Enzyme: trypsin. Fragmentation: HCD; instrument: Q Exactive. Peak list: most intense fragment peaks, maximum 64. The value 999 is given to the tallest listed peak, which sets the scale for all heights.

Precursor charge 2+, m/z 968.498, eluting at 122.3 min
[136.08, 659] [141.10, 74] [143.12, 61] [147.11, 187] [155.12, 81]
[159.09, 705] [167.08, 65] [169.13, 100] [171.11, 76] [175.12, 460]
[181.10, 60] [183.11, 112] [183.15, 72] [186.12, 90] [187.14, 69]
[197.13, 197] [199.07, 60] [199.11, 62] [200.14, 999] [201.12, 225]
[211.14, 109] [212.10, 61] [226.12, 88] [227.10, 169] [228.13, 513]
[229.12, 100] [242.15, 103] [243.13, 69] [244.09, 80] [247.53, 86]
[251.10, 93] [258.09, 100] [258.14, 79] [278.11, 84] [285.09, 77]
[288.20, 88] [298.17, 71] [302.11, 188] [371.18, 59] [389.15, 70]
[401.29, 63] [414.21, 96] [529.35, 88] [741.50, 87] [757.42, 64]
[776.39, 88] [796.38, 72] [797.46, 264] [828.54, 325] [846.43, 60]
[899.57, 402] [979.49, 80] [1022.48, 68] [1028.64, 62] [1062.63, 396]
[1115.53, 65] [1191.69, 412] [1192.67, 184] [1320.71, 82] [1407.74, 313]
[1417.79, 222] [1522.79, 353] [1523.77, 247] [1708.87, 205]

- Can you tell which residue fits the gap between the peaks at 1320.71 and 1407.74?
  Gap of 87.03 observed, consistent with residue mass 87.03 for serine (S).

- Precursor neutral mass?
  Taking the proton mass 1.00728 off the m/z and then multiplying by 2 gives 1934.981 Da.

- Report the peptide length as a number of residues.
  16 amino acid residues.

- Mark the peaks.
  [(175.12, "y1"), (288.20, "y2"), (401.29, "y3"), (529.35, "y4"), (741.50, "y6"), (828.54, "y7"), (899.57, "y8"), (1062.63, "y9"), (1191.69, "y10"), (1320.71, "y11"), (1407.74, "y12"), (1522.79, "y13"), (1708.87, "y14"), (228.13, "b2"), (414.21, "b3"), (200.14, "a2"), (242.15, "int LQ"), (258.14, "int ASV"), (302.11, "int WD"), (389.15, "int WDS"), (136.08, "Imm-Y"), (159.09, "Imm-W")]

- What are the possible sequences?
  - NIWDSEEYASVLQLLR (confidence 99%)

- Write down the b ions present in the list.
  b2 and b3.

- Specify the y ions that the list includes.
  y1, y2, y3, y4, y6, y7, y8, y9, y10, y11, y12, y13 and y14.

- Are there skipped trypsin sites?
  Missed cleavages: none.